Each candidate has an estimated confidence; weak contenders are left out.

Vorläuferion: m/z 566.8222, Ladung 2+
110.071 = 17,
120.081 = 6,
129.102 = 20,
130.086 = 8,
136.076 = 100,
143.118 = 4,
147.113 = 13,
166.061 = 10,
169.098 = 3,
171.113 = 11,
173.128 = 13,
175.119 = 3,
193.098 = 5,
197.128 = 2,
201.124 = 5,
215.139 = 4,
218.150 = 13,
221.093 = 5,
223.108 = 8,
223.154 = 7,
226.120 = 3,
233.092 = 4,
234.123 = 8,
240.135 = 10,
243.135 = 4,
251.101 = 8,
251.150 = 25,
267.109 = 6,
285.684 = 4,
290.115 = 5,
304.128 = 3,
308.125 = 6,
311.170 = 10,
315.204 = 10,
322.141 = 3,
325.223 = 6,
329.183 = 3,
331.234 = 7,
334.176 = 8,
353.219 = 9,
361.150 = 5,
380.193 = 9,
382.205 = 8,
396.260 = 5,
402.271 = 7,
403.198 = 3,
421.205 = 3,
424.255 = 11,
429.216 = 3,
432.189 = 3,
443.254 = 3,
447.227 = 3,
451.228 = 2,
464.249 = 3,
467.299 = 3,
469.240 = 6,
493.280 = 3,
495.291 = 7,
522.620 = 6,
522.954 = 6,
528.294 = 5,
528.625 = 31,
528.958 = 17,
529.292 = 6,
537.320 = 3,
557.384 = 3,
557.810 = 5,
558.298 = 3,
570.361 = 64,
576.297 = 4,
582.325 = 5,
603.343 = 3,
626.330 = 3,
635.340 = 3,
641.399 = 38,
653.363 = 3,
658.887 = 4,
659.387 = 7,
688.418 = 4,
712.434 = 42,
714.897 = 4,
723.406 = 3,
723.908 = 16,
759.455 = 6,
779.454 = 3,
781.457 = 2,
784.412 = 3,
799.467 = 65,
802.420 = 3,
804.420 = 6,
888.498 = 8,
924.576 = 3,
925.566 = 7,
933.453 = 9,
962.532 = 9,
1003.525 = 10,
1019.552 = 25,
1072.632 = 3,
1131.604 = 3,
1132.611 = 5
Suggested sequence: LGYSAAPAAIAK (99%)
Modifications: none
Elemental formula: C52H85N13O15
Theoretical neutral mass: 1131.6288 Da
Matched intensity: 57%
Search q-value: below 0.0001
From protein: Aminotransferase (Amuc_1589, B2ULM2)
Protein positions: 247-258
Taxon: Akkermansia muciniphila
Observed mass: 1131.630 Da
Assigned peaks: 129.10 y1-H2O+ | 130.09 y1-NH3+ | 136.08 imm Y | 143.12 a2+ | 147.11 y1+ | 169.10 int AP | 171.11 b2+ | 193.10 int GY-CO | 201.12 y2-NH3+ | 218.15 y2+ | 221.09 int GY | 223.11 int YS-CO | 233.09 int YS-H2O | 240.14 int AAP | 251.10 int YS | 285.68 y6++ | 290.12 int GYS-H2O | 304.13 int YSA-H2O | 308.13 int GYS | 311.17 int AAPA | 322.14 int YSA | 331.23 y3+ | 334.18 b3+ | 353.22 int PAAI | 402.27 y4+ | 403.20 b4-H2O+ | 421.21 b4+ | 424.26 int PAAIA | 570.36 y6+ | 641.40 y7+ | 712.43 y8+ | 781.46 y9-H2O+ | 799.47 y9+ | 962.53 y10+ | 1019.55 y11+
Apparently also in the isolation window: KDEAMAVLVR, 2+, precursor 566.31. Ions: 175.12 y1+ | 688.42 y6+ | 759.46 y7+ | 888.50 y8+ | 1003.53 y9+

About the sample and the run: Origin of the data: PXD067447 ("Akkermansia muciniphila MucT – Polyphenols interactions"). The biological material was derived from Akkermansia muciniphila ATCC BAA-835. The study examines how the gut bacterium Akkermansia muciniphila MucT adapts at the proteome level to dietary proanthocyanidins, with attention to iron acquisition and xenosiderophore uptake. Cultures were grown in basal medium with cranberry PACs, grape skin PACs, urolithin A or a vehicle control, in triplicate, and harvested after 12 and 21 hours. Sample details: strain: MucT (ATCC BAA-835); material: cells; medium: basal medium; treatment: vehicle control; time: 12 h. Peptides were generated by digestion with trypsin. Instrument: Orbitrap Exploris 480; fragmentation: HCD.